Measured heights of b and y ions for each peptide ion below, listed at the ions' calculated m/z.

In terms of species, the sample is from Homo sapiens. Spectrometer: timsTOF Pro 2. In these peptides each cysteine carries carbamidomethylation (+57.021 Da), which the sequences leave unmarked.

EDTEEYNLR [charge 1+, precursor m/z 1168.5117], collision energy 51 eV
346.124 68 b3
565.309 100 y4
604.210 96 b5
694.352 94 y5
924.442 11 y7
1039.469 35 y8

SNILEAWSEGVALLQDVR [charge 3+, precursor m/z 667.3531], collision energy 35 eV
274.187 34 y2
315.166 54 b3
428.250 64 b4
517.273 51 y4
628.330 100 b6
630.357 31 y5
743.441 52 y6
814.409 60 b7
814.478 55 y7
1087.505 35 b10

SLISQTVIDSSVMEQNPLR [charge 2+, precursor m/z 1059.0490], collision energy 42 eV
314.207 77 b3
499.299 41 y4
529.298 100 b5
627.357 51 y5
630.346 30 b6
756.400 56 y6
842.498 62 b8
887.440 39 y7
957.525 74 b9
1044.557 11 b10
1073.541 41 y9
1131.589 44 b11
1160.573 36 y10
1275.600 28 y11
1388.684 18 y12
1588.800 32 y14
1618.799 11 b15

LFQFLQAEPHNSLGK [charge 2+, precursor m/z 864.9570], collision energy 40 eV
389.218 100 b3
518.293 25 y5
536.287 59 b4
649.371 39 b5
655.352 18 y6
752.405 66 y7
777.429 95 b6
848.466 22 b7
881.448 34 y8
952.485 37 y9
977.509 47 b8
1080.543 21 y10
1193.627 37 y11
1340.696 17 y12

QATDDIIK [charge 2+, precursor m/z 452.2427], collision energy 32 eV
260.197 43 y2
373.281 47 y3
416.178 35 b4
488.308 100 y4
531.205 26 b5
704.383 75 y6
775.420 30 y7

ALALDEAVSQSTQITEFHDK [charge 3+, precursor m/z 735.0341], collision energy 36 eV
256.166 62 b3
262.140 15 y2
369.250 55 b4
399.199 40 y3
484.277 50 b5
509.254 54 y8++
546.267 100 y4
675.310 61 y5
684.356 71 b7
710.839 35 y12++
760.373 38 y13++
776.357 40 y6
783.425 23 b8
795.892 24 y14++
860.413 66 y15++
889.441 32 y7
917.926 40 y16++
974.468 23 y17++
998.515 13 b10
1009.987 64 y18++
1017.500 42 y8
1118.548 40 y9
1205.580 22 y10
1333.638 7 y11
1420.670 17 y12
1519.739 15 y13

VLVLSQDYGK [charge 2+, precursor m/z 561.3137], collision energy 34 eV
213.160 24 b2
367.198 100 y3
482.225 32 y4
610.283 36 y5
697.315 34 y6
810.399 33 y7
909.468 33 y8
1022.552 21 y9

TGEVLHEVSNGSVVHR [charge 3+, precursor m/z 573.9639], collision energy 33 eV
288.119 55 b3
312.178 88 y2
387.187 40 b4
411.246 64 y3
476.740 46 b9++
510.315 32 y4
533.762 100 b10++
597.347 10 y5
610.810 70 y11++
637.330 33 b6
654.368 33 y6
655.323 34 b13++
667.352 81 y12++
766.373 10 b7
768.411 74 y7
773.386 83 b15++
809.918 73 y15++
855.443 39 y8
952.473 49 b9
954.512 45 y9
1066.516 17 b10
1083.554 39 y10
1333.697 36 y12

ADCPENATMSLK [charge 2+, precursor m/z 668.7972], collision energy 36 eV
347.102 37 b3
347.229 52 y3
478.269 39 y4
579.317 100 y5
650.354 96 y6
764.397 29 y7
893.440 38 y8
990.492 86 y9

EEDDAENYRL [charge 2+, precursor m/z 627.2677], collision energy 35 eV
259.092 47 b2
451.266 47 y3
560.183 24 b5
565.309 55 y4
694.352 85 y5
765.389 100 y6
880.416 52 y7
995.443 58 y8
1124.485 33 y9